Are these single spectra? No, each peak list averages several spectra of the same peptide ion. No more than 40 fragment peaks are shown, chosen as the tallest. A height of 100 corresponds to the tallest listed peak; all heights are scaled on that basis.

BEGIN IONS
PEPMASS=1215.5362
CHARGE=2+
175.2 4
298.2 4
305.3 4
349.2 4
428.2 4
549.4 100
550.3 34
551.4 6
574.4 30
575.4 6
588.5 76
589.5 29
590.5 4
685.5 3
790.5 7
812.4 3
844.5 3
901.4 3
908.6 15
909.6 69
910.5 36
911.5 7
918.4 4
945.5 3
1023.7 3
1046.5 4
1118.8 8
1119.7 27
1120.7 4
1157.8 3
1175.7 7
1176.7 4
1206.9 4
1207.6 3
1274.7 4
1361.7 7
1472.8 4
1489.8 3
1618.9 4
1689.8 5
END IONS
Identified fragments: b3 = 298.2, y3 = 349.2, y5 = 574.4, y5 isotope = 575.4, y7 = 790.5, b8 = 812.4, y8-NH3 = 901.4, y8 = 918.4, y18 2+ = 1023.7, y9 = 1046.5, y10 = 1175.7, y10 isotope = 1176.7, y11 = 1274.7, y12 = 1361.7, y13-NH3 = 1472.8, y13 = 1489.8, y14 = 1618.9, y15 = 1689.8
Candidates: {"PAESQNNAEQSVEQQSEPQSDK": "fairly high"}
Modifications: none
Molecular formula: C96H152N30O44
Calculated mass: 2429.0579 Da
Explained intensity: 19%
Bond coverage: 13 of 21
Stretches of unproven order: P1-E3, Q5-N7, S16-E17, P18-Q19, S20-K22

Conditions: Source species: Zea mays. Fragmented using HCD. Fragments were measured at unit resolution, so match them within 0.5 m/z.